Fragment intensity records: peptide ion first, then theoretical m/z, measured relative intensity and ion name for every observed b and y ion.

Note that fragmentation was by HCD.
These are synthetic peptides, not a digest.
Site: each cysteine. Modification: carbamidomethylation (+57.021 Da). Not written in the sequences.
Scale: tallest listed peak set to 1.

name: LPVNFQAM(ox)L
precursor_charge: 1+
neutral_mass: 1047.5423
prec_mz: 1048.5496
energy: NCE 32
mz_values: [211.144, 279.137, 310.213, 350.174, 424.255, 478.233, 571.324, 625.301, 699.382, 739.344, 770.420, 838.413, 917.455, 935.466]
intensity_values: [0.42, 0.38, 0.28, 0.37, 0.92, 0.18, 1.00, 0.20, 0.93, 0.13, 0.64, 0.02, 0.20, 0.29]
ion: ["b2", "y2", "b3", "y3", "b4", "y4", "b5", "y5", "b6", "y6", "b7", "y7", "b8", "y8"]

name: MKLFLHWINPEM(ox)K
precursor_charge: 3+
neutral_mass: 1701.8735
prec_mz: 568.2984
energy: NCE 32
mz_values: [147.113, 212.099, 260.143, 294.148, 373.227, 385.723, 423.191, 467.229, 478.762, 520.244, 535.304, 535.758, 592.300, 633.379, 634.286, 665.834, 705.374, 722.376, 747.371, 770.438, 778.891, 786.424, 933.450, 956.518, 1070.509, 1183.593]
intensity_values: [0.39, 0.06, 0.38, 0.68, 0.28, 0.11, 0.10, 0.08, 0.06, 0.95, 0.06, 0.53, 0.27, 0.07, 0.51, 0.23, 0.08, 1.00, 0.56, 0.35, 0.06, 0.33, 0.61, 0.06, 0.23, 0.08]
ion: ["y1", "y3 2+", "b2", "y2", "b3", "b6 2+", "y3", "y7 2+", "b7 2+", "y4", "b8 2+", "y8 2+", "y9 2+", "b5", "y5", "y10 2+", "b11 2+", "y11 2+", "y6", "b6", "b12 2+", "y12 2+", "y7", "b7", "y8", "y9"]

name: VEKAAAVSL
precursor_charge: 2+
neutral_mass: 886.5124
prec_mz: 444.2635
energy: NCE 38
mz_values: [132.102, 219.134, 229.118, 250.147, 285.666, 318.202, 357.213, 428.250, 499.287, 570.325, 659.409, 669.393, 756.425, 788.451]
intensity_values: [0.95, 1.00, 0.13, 0.01, 0.01, 0.01, 0.06, 0.14, 0.11, 0.21, 0.02, 0.04, 0.01, 0.01]
ion: ["y1", "y2", "b2", "b5 2+", "b6 2+", "y3", "b3", "b4", "b5", "b6", "y7", "b7", "b8", "y8"]

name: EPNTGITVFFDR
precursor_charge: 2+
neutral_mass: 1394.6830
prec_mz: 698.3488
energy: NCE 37
mz_values: [175.119, 227.103, 290.146, 341.146, 437.214, 442.193, 499.215, 584.283, 612.299, 633.828, 683.351, 784.399, 897.483, 954.504, 1055.552, 1169.595]
intensity_values: [0.48, 0.02, 0.08, 0.01, 0.14, 0.01, 0.01, 0.44, 0.01, 0.01, 0.26, 1.00, 0.24, 0.62, 0.20, 0.15]
ion: ["y1", "b2", "y2", "b3", "y3", "b4", "b5", "y4", "b6", "y11 2+", "y5", "y6", "y7", "y8", "y9", "y10"]

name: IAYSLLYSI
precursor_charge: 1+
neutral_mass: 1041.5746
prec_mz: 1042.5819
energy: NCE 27
mz_values: [185.128, 219.134, 348.192, 382.197, 435.224, 495.281, 548.308, 608.365, 661.392, 824.455, 858.461, 911.487]
intensity_values: [0.05, 0.05, 0.14, 0.08, 0.47, 0.05, 1.00, 0.03, 0.49, 0.13, 0.02, 0.05]
ion: ["b2", "y2", "b3", "y3", "b4", "y4", "b5", "y5", "b6", "b7", "y7", "b8"]

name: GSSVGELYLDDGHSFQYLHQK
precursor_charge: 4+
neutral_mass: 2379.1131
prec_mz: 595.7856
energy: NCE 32
mz_values: [145.061, 147.113, 232.093, 275.171, 412.230, 525.314, 529.923, 584.278, 594.301, 622.812, 680.326, 688.378, 737.839, 794.381, 816.436, 875.913, 932.455, 963.505, 1025.487, 1050.537]
intensity_values: [0.18, 0.20, 0.08, 0.18, 0.33, 0.17, 0.05, 0.12, 0.14, 0.16, 0.29, 0.15, 0.89, 1.00, 0.15, 0.78, 0.29, 0.13, 0.14, 0.16]
ion: ["b2", "y1", "b3", "y2", "y3", "y4", "y13 3+", "y14 3+", "y9 2+", "y10 2+", "y11 2+", "y5", "y12 2+", "y13 2+", "y6", "y14 2+", "y15 2+", "y7", "y17 2+", "y8"]

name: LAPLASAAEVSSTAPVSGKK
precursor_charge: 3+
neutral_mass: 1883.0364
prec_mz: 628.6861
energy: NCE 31
mz_values: [147.113, 185.128, 282.181, 308.195, 419.261, 437.753, 481.269, 530.803, 595.325, 615.382, 630.843, 666.362, 686.420, 709.878, 745.396, 787.467, 801.938, 850.465, 874.499, 961.531]
intensity_values: [0.46, 0.70, 0.32, 0.21, 0.17, 0.07, 0.17, 0.10, 0.11, 1.00, 0.13, 0.09, 0.29, 0.23, 0.67, 0.29, 0.22, 0.56, 0.30, 0.49]
ion: ["y1", "b2", "b3", "y6 2+", "y4", "y9 2+", "y10 2+", "y11 2+", "y12 2+", "y6", "y13 2+", "y14 2+", "y7", "y15 2+", "y16 2+", "y8", "y17 2+", "y18 2+", "y9", "y10"]